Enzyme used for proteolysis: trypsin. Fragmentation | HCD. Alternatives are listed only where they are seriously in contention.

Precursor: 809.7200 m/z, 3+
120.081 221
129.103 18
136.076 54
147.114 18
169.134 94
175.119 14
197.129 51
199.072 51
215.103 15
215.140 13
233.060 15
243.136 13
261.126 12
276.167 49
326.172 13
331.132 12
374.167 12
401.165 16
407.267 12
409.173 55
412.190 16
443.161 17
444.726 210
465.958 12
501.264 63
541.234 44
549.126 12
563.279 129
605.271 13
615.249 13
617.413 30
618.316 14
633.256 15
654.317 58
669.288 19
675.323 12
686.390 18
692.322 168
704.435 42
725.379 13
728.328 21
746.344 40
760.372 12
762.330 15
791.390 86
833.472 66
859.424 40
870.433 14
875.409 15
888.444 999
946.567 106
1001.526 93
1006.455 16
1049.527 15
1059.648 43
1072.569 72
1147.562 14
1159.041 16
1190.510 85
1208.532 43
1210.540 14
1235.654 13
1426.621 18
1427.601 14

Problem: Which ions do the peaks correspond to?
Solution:
Imm-F 120.081
internal PV-CO 169.134
y1 175.119
internal PV 197.129
b2 215.103
internal IM(+15.99) 261.126
y2 276.167
internal PVE 326.172
b4 401.165
y8++ 444.726
y9++ 501.264
y5 563.279
b6-H2O 615.249
b6 633.256
y6 692.322
b7-H2O 728.328
b7 746.344
y7 791.390
b8 859.424
y8-H2O 870.433
y8 888.444
y9 1001.526
b9 1006.455
y10 1072.569
b11-H2O 1190.510
b13 1426.621

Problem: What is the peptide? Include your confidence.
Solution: VDGETMIIM(+15.99)DSFALPVEGTETR
Probability correct: 99%

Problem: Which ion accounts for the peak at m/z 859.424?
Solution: The m/z 859.424 peak is b8, meaning the first 8 residues (VDGETMII), charge 1+.

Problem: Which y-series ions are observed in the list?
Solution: y1, y2, y5, y6, y7, y8, y9 and y10.